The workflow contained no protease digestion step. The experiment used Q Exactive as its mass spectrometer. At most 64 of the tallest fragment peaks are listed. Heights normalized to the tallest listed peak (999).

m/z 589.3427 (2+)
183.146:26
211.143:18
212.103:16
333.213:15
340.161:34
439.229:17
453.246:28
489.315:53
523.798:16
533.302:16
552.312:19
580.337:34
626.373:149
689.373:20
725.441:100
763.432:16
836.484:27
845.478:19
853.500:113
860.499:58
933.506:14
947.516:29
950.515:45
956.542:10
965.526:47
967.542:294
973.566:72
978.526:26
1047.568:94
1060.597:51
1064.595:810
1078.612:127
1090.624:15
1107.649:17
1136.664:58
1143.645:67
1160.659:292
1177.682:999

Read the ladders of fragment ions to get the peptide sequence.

Taking the precursor at m/z 589.3427 with its charge of 2+, we get a neutral mass of 1176.671 Da.

We read the y series from the C-terminus, starting from water plus a proton (19.018):
y ion 333.213: +314.195 = a gap (residues unknown)
y ion 489.315: +156.102 = R
y ion 626.373: +137.058 = H
y ion 725.441: +99.068 = V
y ion 853.500: +128.059 = Q
y ion 967.542: +114.042 = N
y ion 1064.595: +97.053 = P
Whole peptide (MH+) minus the last y ion: 113.08 = L/I

b-ion ladder, read starting at the N-terminus, from a single proton (1.007):
b2 211.143: +210.136 = perhaps L/I + P (order unknown)
b4 453.246: +242.103 = perhaps N + Q (order unknown)
b5 552.312: +99.066 = V
b6 689.373: +137.061 = H
b7 845.478: +156.105 = R
b8 973.566: +128.088 = K
b9 1060.597: +87.031 = S
Remainder from the last b ion to MH+ minus water: 99.07 = V

LPNQVHRKSV matches; calculated mass 1176.673 Da. Note that the steps do not separate L from I.

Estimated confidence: 99%
Interpreted peaks: 211.143 b2, 212.103 internal PN, 333.213 y3, 340.161 internal PNQ, 439.229 internal PNQV, 453.246 b4, 489.315 y4, 523.798 y9-H2O++, 552.312 b5, 580.337 precursor-H2O++, 626.373 y5, 689.373 b6, 725.441 y6, 845.478 b7, 853.500 y7, 950.515 y8-NH3, 956.542 b8-NH3, 967.542 y8, 973.566 b8, 1047.568 y9-NH3, 1060.597 b9, 1064.595 y9, 1177.682 precursor